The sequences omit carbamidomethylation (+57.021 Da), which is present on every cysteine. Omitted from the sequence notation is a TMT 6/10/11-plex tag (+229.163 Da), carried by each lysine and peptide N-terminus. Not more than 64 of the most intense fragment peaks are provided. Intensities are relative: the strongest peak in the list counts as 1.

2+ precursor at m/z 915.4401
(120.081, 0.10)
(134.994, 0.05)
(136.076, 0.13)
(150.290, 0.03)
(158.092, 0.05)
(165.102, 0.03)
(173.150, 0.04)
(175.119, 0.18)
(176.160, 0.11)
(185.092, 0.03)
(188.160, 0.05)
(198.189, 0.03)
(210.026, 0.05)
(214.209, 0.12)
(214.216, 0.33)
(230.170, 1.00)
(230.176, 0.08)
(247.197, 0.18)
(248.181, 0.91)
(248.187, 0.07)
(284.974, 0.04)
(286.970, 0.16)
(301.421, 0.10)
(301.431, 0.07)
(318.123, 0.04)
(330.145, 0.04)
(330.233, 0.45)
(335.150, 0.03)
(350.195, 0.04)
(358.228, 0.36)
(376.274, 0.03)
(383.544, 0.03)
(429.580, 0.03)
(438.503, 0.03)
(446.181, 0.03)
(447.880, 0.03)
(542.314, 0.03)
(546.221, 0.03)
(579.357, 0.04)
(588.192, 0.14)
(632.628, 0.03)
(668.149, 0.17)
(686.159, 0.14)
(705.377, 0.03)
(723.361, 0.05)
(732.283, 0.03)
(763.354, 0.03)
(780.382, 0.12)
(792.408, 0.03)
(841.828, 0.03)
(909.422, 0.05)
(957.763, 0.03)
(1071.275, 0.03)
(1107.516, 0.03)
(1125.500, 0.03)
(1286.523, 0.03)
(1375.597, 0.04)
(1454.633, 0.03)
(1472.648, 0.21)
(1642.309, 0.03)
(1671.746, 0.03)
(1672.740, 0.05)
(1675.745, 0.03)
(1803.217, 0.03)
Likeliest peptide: QPSYSEEGLFQCR (prob. 0.99)
Modifications: only the fixed ones | Theoretical neutral mass: 1828.8617 Da | Error: +2.2 ppm | Share of listed intensity explained: 46% | Cleavages seen: 10 of 12 | Neutral mass: 1828.866 Da | Order taken from the database: L9-Q11
Annotated peaks: {"y1 +R": 175.119, "y2 +C": 335.150, "y5 +LFQ": 723.361, "y6 +G": 780.382, "y7 +E": 909.422, "y9 +SE": 1125.500, "y11 +SY": 1375.597, "y12 +P": 1472.648, "b1 +Q": 358.228, "b3 +PS": 542.314, "b4 +Y": 705.377, "b5 +S": 792.408, "b8 +EEG": 1107.516, "y1-NH3": 158.092, "y2-NH3": 318.123, "y3-NH3": 446.181, "y6-NH3": 763.354, "y12-H2O": 1454.633, "a1": 330.233, "immonium F": 120.081, "immonium Y": 136.076, "intact tag": 230.170}

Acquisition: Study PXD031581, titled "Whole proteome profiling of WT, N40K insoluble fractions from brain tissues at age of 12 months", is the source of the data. The sample was taken from Mus musculus. Sample details: run type: fraction series; material: hippocampus; time: 12 months of age; extract: RIPA-insoluble fraction (8 M urea, 2% SDS); tmt mix: wild type and N40K transgenic; fraction: 34. Enzymatic digestion was performed using trypsin. How were the spectra acquired? On Q Exactive HF, using HCD.